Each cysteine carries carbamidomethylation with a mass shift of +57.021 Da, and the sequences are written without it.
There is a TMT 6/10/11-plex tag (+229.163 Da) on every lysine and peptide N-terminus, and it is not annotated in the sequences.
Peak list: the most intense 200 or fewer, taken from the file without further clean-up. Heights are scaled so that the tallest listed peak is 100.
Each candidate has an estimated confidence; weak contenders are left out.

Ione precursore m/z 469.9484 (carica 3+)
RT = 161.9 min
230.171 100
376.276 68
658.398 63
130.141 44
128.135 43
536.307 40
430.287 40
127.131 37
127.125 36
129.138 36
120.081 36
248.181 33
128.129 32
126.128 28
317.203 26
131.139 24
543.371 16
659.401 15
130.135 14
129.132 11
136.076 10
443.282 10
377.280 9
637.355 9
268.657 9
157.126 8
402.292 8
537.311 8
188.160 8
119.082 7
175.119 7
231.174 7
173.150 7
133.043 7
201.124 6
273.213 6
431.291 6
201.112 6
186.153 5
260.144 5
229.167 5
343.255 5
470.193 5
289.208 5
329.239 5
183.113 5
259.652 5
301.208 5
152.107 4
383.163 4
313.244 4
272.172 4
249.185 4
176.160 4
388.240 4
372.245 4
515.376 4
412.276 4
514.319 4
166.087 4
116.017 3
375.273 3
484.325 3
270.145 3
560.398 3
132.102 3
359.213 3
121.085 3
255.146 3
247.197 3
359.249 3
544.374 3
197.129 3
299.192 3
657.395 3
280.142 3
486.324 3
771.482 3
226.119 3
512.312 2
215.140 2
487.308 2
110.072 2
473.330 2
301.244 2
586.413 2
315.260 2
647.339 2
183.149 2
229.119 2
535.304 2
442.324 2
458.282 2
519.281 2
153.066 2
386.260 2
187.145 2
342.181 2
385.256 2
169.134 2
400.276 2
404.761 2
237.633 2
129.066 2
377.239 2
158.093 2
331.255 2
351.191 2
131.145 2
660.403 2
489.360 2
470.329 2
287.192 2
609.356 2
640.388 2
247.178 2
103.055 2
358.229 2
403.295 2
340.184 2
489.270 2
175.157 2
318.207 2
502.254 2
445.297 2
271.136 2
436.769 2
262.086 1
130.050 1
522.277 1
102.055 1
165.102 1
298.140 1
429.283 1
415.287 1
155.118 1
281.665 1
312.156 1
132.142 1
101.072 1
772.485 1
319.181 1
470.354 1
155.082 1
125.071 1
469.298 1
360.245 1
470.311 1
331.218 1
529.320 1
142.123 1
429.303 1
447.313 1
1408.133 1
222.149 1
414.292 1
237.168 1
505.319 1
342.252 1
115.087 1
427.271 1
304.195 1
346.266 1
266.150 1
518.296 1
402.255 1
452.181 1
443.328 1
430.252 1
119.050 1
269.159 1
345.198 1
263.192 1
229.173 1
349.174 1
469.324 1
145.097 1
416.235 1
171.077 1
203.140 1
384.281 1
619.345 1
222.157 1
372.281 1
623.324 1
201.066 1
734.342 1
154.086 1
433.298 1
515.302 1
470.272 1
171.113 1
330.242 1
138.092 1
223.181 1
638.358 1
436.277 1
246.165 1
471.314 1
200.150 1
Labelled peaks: reporter ion = 126.128, reporter ion = 127.125, reporter ion = 127.131, reporter ion = 128.129, reporter ion = 128.135, reporter ion = 129.132, reporter ion = 129.138, reporter ion = 130.135, reporter ion = 130.141, reporter ion = 131.139, reporter ion = 131.145, reporter ion isotope = 132.142, imm. C(cam) = 133.043, int(LT-CO) = 187.145, int(LT-H2O) = 197.129, int(LD-CO) = 201.124, int(LT) = 215.140, int(LD) = 229.119, whole tag = 230.171, whole tag isotope = 231.174, y(2)-NH3++ = 260.144, int(TC) = 262.086, y(2)++ = 268.657, y(2)++ isotope = 269.159, a(1)+ = 289.208, b(1)+ = 317.203, b(1)+ isotope = 318.207, y(3)++ = 319.181, y(1)-NH3+ = 359.249, y(1)+ = 376.276, y(1)+ isotope = 377.280, a(2)+ = 402.292, a(2)+ isotope = 403.295, b(2)-H2O+ = 412.276, b(2)+ = 430.287, b(2)+ isotope = 431.291, a(3)+ = 515.376, y(2)-H2O+ = 518.296, y(2)-NH3+ = 519.281, y(2)+ = 536.307, y(2)+ isotope = 537.311, b(3)+ = 543.371, b(3)+ isotope = 544.374, y(3)-H2O+ = 619.345, y(3)+ = 637.355, y(3)+ isotope = 638.358, b(4)-H2O+ = 640.388, b(4)+ = 658.398, b(4)+ isotope = 659.401, b(4)+ 2nd isotope = 660.403, b(5)+ = 771.482, b(5)+ isotope = 772.485
ID: SLLDLTCK (99%)
Chemical formula: C56[13C]8H112N12[15N]2O18S | Precursor error: +1.8 ppm | Backbone bonds with an ion: 7 of 7 | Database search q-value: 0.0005 | Protein: SKP1-like protein (EMIHUDRAFT_434598, R1ERE6) | Position in protein: 108-115

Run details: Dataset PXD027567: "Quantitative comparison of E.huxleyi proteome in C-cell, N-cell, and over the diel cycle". The sample was obtained from Emiliania huxleyi. The proteins underwent trypsin digestion. Fragmentation was carried out by HCD, with Q Exactive HF as the instrument.